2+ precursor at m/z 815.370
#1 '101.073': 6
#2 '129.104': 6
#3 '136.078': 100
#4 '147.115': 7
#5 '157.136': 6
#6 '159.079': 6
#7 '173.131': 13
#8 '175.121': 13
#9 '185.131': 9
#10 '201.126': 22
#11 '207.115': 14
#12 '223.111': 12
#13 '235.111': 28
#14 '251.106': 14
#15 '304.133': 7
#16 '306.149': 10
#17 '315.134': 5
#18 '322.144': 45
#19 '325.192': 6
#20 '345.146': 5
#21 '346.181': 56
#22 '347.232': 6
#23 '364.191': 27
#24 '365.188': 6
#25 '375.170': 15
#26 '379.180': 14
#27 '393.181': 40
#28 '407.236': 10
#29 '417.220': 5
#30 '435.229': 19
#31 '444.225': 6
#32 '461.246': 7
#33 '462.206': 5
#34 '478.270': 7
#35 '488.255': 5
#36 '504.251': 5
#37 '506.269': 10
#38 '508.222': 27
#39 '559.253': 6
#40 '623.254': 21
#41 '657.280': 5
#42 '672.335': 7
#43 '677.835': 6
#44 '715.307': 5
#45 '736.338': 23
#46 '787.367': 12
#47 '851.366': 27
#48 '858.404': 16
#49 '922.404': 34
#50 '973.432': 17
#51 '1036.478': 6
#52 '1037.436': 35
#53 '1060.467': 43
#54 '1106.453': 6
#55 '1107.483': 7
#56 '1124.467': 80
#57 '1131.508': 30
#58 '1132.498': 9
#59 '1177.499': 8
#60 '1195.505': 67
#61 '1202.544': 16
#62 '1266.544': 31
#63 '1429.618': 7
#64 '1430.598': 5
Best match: ISYAASDADLDEGM[+15.9949]R, probability 99%
Modifications: oxidation on M14; Bonds covered: 12 of 14; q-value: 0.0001; Observed mass: 1628.725 Da
What each peak is: 136.078 (imm(Y)), 159.079 (AS internal), 173.131 (a2), 175.121 (y1), 201.126 (b2), 207.115 (YA-CO internal), 223.111 (SY-CO internal), 235.111 (YA internal), 251.106 (SY internal), 304.133 (SYA-H2O internal), 306.149 (YAA internal), 322.144 (SYA internal), 345.146 (AASD internal), 346.181 (b3-H2O), 364.191 (b3), 379.180 (y3), 393.181 (SYAA internal), 407.236 (a4), 417.220 (b4-H2O), 435.229 (b4), 444.225 (y4-CH4SO), 478.270 (a5), 488.255 (b5-H2O), 506.269 (b5), 508.222 (y4), 559.253 (y5-CH4SO), 623.254 (y5), 672.335 (y6-CH4SO), 715.307 (y13²⁺), 736.338 (y6), 787.367 (y7-CH4SO), 851.366 (y7), 858.404 (y8-CH4SO), 922.404 (y8), 973.432 (y9-CH4SO), 1037.436 (y9), 1060.467 (y10-CH4SO), 1106.453 (y10-H2O), 1124.467 (y10), 1131.508 (y11-CH4SO), 1177.499 (y11-H2O), 1195.505 (y11), 1202.544 (y12-CH4SO), 1266.544 (y12), 1429.618 (y13)

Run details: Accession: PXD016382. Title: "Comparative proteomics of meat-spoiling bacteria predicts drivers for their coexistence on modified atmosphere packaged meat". Recorded for this sample: material: bacterial cells; medium: meat simulation medium; time: exponential growth phase. The proteins were cleaved with trypsin. Peptides were fragmented with HCD and the spectra were recorded on Q Exactive HF-X.